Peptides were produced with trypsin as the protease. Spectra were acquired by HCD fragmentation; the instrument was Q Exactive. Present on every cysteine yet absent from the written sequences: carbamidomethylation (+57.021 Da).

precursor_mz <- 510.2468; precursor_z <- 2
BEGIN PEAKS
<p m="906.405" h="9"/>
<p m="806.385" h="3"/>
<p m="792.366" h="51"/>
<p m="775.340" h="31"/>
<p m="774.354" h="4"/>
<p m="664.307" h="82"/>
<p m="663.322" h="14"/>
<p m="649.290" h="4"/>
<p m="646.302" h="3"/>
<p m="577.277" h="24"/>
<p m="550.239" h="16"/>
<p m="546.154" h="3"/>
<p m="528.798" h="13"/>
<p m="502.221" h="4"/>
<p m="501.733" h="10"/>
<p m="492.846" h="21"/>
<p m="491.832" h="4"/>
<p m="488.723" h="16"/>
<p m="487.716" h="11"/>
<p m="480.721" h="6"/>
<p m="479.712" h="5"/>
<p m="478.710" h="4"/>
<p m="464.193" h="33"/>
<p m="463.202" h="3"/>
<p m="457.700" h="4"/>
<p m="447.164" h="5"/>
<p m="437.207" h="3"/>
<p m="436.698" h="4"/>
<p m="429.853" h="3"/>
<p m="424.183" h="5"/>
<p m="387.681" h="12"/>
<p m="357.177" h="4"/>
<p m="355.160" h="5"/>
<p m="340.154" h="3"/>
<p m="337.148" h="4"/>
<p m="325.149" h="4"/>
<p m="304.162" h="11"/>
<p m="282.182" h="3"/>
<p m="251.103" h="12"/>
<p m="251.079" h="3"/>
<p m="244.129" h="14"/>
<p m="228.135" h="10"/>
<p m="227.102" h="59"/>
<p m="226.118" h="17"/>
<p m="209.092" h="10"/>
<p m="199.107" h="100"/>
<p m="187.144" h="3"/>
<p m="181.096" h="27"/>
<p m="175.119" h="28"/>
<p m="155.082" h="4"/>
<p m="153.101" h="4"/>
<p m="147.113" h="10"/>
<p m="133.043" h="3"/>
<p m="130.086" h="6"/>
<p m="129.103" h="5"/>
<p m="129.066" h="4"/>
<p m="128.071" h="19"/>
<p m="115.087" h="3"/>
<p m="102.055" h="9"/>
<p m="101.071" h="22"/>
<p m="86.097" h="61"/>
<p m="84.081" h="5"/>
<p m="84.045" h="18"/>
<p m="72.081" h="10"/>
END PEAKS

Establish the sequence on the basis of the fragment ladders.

The precursor ion (m/z 510.2468, charge 2+) has a neutral mass of 1018.479 Da.

y series (read from the C-terminus; start 19.018, water plus a proton):
y1 175.119: +156.101 = R
y? 463.202: +288.083 = maybe C(+57.02) + Q; order not shown
y? 550.239: +87.037 = S
y? 663.322: +113.083 = L/I
y? 792.366: +129.044 = E
y? 906.405: +114.039 = N
Difference between MH+ and the last y ion: 113.08 = L/I

We read the b series from the N-terminus, starting from a proton (1.007):
b2 228.135: +227.128 = maybe A + R, or L/I + N, or Q + V; order not shown
b3 357.177: +129.042 = E
b? 774.354: +417.177 = an unresolved gap
Gap from the last b ion to MH+ - H2O: 227.12 = maybe A + R, or L/I + N, or Q + V; order not shown

Across the two ladders, b 774.354 to the complement of y 463.202: 217.06 = maybe C(+57.02) + G; order not shown
Across the two ladders, b 774.354 to the complement of y 175.119: 71.02 = A

Combined: LNELS[gap 217.06]AR. These steps give only the mass of each gap. Read L as L or I.

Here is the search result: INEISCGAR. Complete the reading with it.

The gap of 217.06 is C[Carbamidomethyl]G, calculated 217.052.
Calculated mass 1018.487 Da; observed 1018.479 Da.

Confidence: 99%
What each peak is:
84.045 → imm(E-H2O)
86.097 → imm(L/I)
102.055 → imm(E)
133.043 → imm(C(cam))
175.119 → y1
228.135 → b2
340.154 → b3-NH3
357.177 → b3
387.681 → y7-H2O^2
463.202 → y4
501.733 → precursor-NH3^2
550.239 → y5
646.302 → y6-NH3
663.322 → y6
774.354 → b7
775.340 → y7-NH3
792.366 → y7
906.405 → y8